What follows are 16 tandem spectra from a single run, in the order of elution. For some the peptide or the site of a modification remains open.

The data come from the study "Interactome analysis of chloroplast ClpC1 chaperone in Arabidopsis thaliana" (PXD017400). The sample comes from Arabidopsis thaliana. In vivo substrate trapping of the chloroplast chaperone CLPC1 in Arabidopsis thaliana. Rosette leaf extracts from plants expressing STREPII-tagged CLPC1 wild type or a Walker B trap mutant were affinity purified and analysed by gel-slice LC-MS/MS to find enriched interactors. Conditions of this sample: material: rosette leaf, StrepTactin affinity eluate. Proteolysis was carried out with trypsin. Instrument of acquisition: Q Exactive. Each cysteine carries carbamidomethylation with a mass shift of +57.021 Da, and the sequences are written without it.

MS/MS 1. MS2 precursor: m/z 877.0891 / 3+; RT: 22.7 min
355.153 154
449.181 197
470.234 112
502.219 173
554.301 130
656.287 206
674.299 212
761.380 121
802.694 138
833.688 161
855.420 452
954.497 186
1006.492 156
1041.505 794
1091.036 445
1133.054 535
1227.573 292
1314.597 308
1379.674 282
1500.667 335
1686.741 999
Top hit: DASVETAKPDAAASGEGEKPVAVTEAE
Confidence: good
Modifications: none; Bond coverage: 8 of 26; Observed mass: 2628.245 Da
Peak assignments: b18 1686.741; b22 2+ 1041.505; b24-NH3 2+ 1133.054; b23 2+ 1091.036; b16 1500.667; b14 1314.597; b13 1227.573; b7 674.299; b7-H2O 656.287; y4 449.181; b5 502.219

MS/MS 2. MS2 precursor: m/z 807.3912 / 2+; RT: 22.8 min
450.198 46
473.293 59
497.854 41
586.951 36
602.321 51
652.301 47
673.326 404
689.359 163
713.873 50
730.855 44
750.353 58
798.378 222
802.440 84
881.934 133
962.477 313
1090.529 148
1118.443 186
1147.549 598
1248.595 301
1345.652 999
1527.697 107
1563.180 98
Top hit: PGNPTGQCLSEANIR
Confidence: firm
Modifications: only the fixed ones; Bond coverage: 8 of 14; Observed mass: 1612.768 Da
Peak assignments: y12 1345.652; y10 1147.549; y12 2+ 673.326; y8 962.477; y11 1248.595; prec-H2O 2+ 798.378; y6 689.359; y9 1090.529; y7 802.440; y14-NH3 2+ 750.353; y5 602.321; b7 652.301; b5-NH3 450.198

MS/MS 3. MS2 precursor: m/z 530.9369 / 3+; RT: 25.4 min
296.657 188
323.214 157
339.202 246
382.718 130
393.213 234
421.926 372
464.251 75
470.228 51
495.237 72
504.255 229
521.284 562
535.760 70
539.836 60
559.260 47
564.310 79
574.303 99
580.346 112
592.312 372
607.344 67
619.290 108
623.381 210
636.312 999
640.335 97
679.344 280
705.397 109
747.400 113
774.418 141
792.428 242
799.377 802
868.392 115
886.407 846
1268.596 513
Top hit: PPKPGDISYDQFAR
Confidence: good
Modifications: none; Bond coverage: 6 of 13; Observed mass: 1589.789 Da
Peak assignments: y5 636.312; y7 886.407; y6 799.377; y4 521.284; y11 1268.596; b6 592.312; b8 792.428; y4-NH3 504.255; b6 2+ 296.657; b8-H2O 774.418; y7-H2O 868.392; b7 705.397; y5-NH3 619.290; b6-H2O 574.303; b10 2+ 535.760; int. PGDIS 470.228

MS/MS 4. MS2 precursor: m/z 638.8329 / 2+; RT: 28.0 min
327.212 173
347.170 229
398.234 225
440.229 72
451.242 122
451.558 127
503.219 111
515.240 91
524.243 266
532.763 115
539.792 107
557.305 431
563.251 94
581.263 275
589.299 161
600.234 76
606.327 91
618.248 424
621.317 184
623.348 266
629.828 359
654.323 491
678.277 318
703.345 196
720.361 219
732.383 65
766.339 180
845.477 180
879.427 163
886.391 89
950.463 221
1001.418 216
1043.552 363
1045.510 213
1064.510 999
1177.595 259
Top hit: no reliable match
Observed mass: 1275.651 Da

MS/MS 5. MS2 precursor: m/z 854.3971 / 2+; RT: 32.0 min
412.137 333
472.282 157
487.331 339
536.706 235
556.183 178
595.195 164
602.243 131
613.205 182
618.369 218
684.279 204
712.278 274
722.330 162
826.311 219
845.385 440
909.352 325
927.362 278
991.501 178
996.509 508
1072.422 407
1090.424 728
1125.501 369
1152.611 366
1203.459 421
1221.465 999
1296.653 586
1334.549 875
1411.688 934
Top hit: [+27.9949]-HMDGSGVNTYMLINK
Confidence: good
Modifications: formylation on the N-terminus; Bond coverage: 10 of 14; Observed mass: 1706.780 Da
Peak assignments: b11 1221.465; y13 1411.688; b12 1334.549; b10 1090.424; y12 1296.653; y8 996.509; prec-H2O 2+ 845.385; b11-H2O 1203.459; b10-H2O 1072.422; y10 1152.611; y4 487.331; b9-H2O 909.352; b9 927.362; b7 712.278; b10-H2O 2+ 536.706; b8 826.311; y5 618.369; a7 684.279; b6 613.205; b5 556.183; b6-H2O 595.195

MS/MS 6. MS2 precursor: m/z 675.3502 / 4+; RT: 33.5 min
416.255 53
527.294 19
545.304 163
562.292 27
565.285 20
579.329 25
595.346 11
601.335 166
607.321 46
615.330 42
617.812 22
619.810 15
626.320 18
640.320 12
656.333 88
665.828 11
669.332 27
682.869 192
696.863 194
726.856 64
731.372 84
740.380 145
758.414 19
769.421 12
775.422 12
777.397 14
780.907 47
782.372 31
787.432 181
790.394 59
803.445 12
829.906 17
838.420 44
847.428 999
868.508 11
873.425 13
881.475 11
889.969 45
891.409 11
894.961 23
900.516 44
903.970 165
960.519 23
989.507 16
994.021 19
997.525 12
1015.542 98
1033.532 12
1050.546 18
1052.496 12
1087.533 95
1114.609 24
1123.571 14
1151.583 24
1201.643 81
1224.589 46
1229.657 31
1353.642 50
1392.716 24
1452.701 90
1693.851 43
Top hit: ERPAHDQ[+0.9840]KHKPIHYVAASEDLQK
Confidence: speculative
Lower-ranked matches: ERPAHDQKHKPIHYVAASEDLQK picked at isotope +1 (speculative)
Observed mass: 2697.372 Da
Peak assignments for the first candidate: y7 790.394; y10 2+ 562.292; y9 960.519; y10 1123.571

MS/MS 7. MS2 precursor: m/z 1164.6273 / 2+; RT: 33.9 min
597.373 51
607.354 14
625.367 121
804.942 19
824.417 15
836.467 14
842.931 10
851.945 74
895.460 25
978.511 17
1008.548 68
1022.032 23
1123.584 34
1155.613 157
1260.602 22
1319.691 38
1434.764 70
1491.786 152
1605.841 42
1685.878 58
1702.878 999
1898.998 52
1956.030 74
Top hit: KGVSGPVPNGPTLDIASSLYQAR picked at isotope +1
Confidence: firm
Modifications: none; Bond coverage: 11 of 22; Observed mass: 2327.240 Da (M+1 peak)
Peak assignments: y16 1702.878; prec-NH3 2+ 1155.613; y14 1491.786; b7 625.367; y16 2+ 851.945; y19 1956.030; y13 1434.764; y9 1008.548; y16-NH3 1685.878; y18 1898.998; a7 597.373; y15 1605.841; b14 1319.691; y10 1123.584; y8 895.460; y20 2+ 1022.032; y19 2+ 978.511; y7 824.417; b7-H2O 607.354; b9 836.467; y16-H2O 2+ 842.931

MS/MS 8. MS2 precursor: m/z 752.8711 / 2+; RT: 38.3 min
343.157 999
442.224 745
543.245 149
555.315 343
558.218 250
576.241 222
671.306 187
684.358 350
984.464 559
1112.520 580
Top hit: none found
Observed mass: 1503.728 Da

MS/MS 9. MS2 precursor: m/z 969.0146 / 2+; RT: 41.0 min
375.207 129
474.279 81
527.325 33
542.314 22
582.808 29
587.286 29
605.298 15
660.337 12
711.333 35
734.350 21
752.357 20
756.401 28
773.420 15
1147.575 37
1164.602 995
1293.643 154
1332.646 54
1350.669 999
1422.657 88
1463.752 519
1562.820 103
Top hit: IFNVLGEPVDNLGPVD[-18.0106]TR
Confidence: speculative
Lower-ranked matches: IFNVLGEPVD[-18.0106]NLGPVDTR (speculative); IFNVLGEPVDNLGPVDT[-18.0106]R (speculative)
Observed mass: 1936.015 Da
Peak assignments for the first candidate: y13 1350.669; y11 1164.602; y14 1463.752; y12 1293.643; b3 375.207; y15 1562.820; y13-H2O 1332.646; y11-NH3 1147.575; y11 2+ 582.808; b7-NH3 756.401; b7 773.420

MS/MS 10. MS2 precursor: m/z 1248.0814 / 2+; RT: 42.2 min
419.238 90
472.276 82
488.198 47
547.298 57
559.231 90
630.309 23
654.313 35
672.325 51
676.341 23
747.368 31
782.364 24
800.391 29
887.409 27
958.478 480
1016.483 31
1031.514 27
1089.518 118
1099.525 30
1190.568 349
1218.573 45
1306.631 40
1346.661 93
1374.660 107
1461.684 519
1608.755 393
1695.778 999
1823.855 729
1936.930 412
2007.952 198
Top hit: SAAEEALQSFS[+27.9949]GVTMPNAEQPFR
Confidence: good
Modifications: formylation on S11; Bond coverage: 14 of 22; Observed mass: 2494.148 Da
Peak assignments: y15 1695.778; y16 1823.855; y13 1461.684; y8 958.478; y17 1936.930; y14 1608.755; y10 1190.568; y18 2007.952; y9 1089.518; y12 1346.661; y3 419.238; b6 559.231; y4 547.298; b7 672.325; b5 488.198; b7-H2O 654.313; b10-H2O 1016.483; y6 747.368; b8 800.391; b9 887.409; b8-H2O 782.364; y5 676.341

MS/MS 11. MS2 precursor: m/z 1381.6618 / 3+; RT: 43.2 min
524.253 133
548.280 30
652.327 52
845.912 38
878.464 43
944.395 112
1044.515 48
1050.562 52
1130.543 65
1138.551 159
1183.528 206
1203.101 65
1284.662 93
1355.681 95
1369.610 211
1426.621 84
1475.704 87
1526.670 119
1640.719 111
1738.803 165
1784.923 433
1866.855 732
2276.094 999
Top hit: ALEAFHCDPAAWGVNVQPYSGSPANFAAYTALLQPHDR picked at isotope +1
Confidence: good
Modifications: only the fixed ones; Bond coverage: 12 of 37; Observed mass: 4141.964 Da (M+1 peak)
Peak assignments: y21 2276.094; b17 1866.855; y16 1784.923; b12 1369.610; b11 1183.528; b16 1738.803; y21 2+ 1138.551; y4 524.253; b8 944.395; y12 1355.681; y11 1284.662; b13 1426.621; y5 652.327; y9 1050.562

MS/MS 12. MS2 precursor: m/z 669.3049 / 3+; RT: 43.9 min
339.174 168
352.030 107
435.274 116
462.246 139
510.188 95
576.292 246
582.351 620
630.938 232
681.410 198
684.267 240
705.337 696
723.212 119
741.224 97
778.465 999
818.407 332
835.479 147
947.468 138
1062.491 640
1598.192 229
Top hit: YYGGNEFIDEIENLCR[+14.0157]
Confidence: tentative
Observed mass: 2004.893 Da
Peak assignments: y5 705.337; y8 1062.491; y6 818.407; y4 576.292; b6 684.267; y3 462.246; y7 947.468

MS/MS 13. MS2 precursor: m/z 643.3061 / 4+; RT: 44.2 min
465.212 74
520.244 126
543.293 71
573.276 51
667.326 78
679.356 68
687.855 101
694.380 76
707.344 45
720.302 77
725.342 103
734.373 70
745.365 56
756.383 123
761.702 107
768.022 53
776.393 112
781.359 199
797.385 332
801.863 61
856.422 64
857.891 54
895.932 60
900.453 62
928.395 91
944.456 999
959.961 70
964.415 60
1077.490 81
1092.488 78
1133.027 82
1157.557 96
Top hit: AHPDVFNM[+15.9949]MLQILEDGRLTDSK, carrying an aluminium ion in place of three protons (+23.958 Da) at an undetermined site
Confidence: speculative
Lower-ranked matches: AHPDVFNMM[+15.9949]LQILEDGRLTDSK with an aluminium ion in place of three protons (+23.958 Da) (unlocalised) (speculative)
Observed mass: 2569.195 Da
Peak assignments for the first candidate: b7 781.359; b5 520.244; y13 2+ 756.383; y10 1157.557; b8 928.395; y19 2+ 1133.027; b6 667.326; int. PDVFNM[+15.9949] 720.302; b12 2+ 707.344

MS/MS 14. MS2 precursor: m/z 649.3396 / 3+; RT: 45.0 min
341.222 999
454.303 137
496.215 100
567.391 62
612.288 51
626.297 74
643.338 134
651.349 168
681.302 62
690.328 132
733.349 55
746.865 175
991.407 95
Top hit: GFKDQIYDIFQLLPPK, carrying an aluminium ion in place of three protons (+23.958 Da) at an undetermined site
Confidence: tentative
Observed mass: 1944.997 Da
Peak assignments: y3 341.222; b12 2+ 746.865; y4 454.303; prec-H2O 3+ 643.338; b11 2+ 690.328; b8 2+ 496.215; b8 991.407; b10 2+ 626.297; y5 567.391; b11-H2O 2+ 681.302

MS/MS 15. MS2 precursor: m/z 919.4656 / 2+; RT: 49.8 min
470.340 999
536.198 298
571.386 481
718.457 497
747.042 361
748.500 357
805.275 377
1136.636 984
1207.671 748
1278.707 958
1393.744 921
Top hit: SDELDAAW[+31.9898]SLFTPLLK
Confidence: tentative
Observed mass: 1836.917 Da
Peak assignments: y4 470.340; y9 1136.636; y11 1278.707; y12 1393.744; y10 1207.671; y6 718.457; y5 571.386

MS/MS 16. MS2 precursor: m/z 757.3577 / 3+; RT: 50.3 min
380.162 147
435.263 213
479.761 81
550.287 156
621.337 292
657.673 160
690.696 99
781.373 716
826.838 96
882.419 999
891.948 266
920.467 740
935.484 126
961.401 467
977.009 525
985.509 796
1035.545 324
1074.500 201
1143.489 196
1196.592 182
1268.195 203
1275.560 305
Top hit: [+27.9949]-GFFEVTHDISNLTCADFLR
Confidence: speculative
Observed mass: 2269.051 Da
Peak assignments: y7 882.419; y6 781.373; b8 961.401; b11 1275.560; y5 621.337; y3 435.263; b9 1074.500; b10-H2O 1143.489; y10 1196.592; b3 380.162